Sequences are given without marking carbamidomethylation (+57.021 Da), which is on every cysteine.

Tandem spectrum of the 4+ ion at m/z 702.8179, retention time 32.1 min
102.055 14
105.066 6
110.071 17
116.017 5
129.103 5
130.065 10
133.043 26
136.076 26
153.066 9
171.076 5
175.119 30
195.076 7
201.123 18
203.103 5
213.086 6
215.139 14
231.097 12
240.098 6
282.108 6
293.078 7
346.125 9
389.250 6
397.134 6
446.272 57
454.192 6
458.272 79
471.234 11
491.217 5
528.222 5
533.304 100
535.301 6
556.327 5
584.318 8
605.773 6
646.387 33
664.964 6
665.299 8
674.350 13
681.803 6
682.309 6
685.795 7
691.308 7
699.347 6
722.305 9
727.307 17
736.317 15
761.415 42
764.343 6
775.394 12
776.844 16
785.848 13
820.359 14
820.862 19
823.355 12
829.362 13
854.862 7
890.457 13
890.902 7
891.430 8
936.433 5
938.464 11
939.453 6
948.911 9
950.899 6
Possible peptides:
#1 LGYHLDTDGHTCTVSCTEDLSGTLR | 99%
PTMs: only the fixed ones | Molecular formula: C115H182N34O44S2 | Monoisotopic mass: 2807.2491 Da | Precursor mass error: -2.3 ppm | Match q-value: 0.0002 | From protein: Mannan-binding lectin serine protease 2 (LOC106597909, A0A1S3QWE3) | Residues: 161-185 | Organism: Salmo salar | Residues the ladder does not order: L1-H4, T7-T11, C16-T17, T23-L24
Peak labels: 102.055: immonium E; 110.071: immonium H; 133.043: immonium C(cam); 136.076: immonium Y; 175.119: y1; 201.123: int TV; 203.103: int TE-CO; 213.086: int TE-H2O; 215.139: int TL; 231.097: int TE; 346.125: int TED; 389.250: y3; 446.272: y4; 471.234: b4; 491.217: b13^3+; 533.304: y5; 556.327: a5; 584.318: b5; 605.773: b11^2+; 646.387: y6; 685.795: b12^2+; 699.347: b6; 727.307: b13-H2O^2+; 736.317: b13^2+; 761.415: y7; 776.844: b14-H2O^2+; 785.848: b14^2+; 820.359: b15-H2O^2+; 820.862: b15-H2O^2+ 13C; 829.362: b15^2+; 890.457: y8; 950.899: b17-H2O^2+

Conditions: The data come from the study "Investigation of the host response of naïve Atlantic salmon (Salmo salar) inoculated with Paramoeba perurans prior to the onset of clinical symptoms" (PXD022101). The sample was prepared from Salmo salar. The sample: material: blood serum. Protease used: trypsin. The spectra come from Q Exactive, and fragmentation was by HCD.